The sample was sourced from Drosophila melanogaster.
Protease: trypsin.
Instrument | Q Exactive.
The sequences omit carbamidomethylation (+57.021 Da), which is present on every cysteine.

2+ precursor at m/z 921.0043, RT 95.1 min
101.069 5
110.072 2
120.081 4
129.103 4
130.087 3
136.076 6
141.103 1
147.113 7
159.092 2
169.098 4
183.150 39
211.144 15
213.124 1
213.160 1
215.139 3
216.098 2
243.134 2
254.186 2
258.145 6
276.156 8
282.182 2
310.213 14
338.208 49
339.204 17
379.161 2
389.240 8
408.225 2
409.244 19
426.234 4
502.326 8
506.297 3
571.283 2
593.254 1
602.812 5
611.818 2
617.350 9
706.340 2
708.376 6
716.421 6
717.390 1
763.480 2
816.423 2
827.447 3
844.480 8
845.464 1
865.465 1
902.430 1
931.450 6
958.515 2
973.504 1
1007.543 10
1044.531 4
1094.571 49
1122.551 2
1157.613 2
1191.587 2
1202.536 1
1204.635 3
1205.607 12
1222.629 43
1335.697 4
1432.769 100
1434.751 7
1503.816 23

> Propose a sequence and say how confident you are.
(pyro)-QLIAPIQSYQVDLIEK
Probability correct: 99%
Other candidates: none found

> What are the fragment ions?
101.069 Imm-Q, 129.103 y1-H2O, 130.087 y1-NH3, 136.076 Imm-Y, 141.103 internal-AP-CO, 147.113 y1, 169.098 internal-AP, 183.150 internal-PI-CO, 211.144 internal-PI, 215.139 internal-IE-CO, 216.098 internal-QS, 243.134 internal-IE, 258.145 y2-H2O, 276.156 y2, 282.182 internal-IAP, 310.213 a3, 338.208 b3, 339.204 internal-PIQ, 379.161 internal-QSY, 389.240 y3, 409.244 b4, 426.234 internal-PIQS, 502.326 y4, 506.297 b5, 602.812 y10-H2O²⁺, 611.818 y10²⁺, 617.350 y5, 708.376 y12-NH3²⁺, 716.421 y6, 827.447 y7-NH3, 844.480 y7, 1007.543 y8, 1094.571 y9, 1204.635 y10-H2O, 1205.607 y10-NH3, 1222.629 y10, 1432.769 y12, 1434.751 b13-H2O, 1503.816 y13

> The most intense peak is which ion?
m/z 1432.769: y12, the last 12 residues (PIQSYQVDLIEK), charge 1+.

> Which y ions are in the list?
y1, y2, y3, y4, y5, y6, y7, y8, y9, y10, y12 and y13.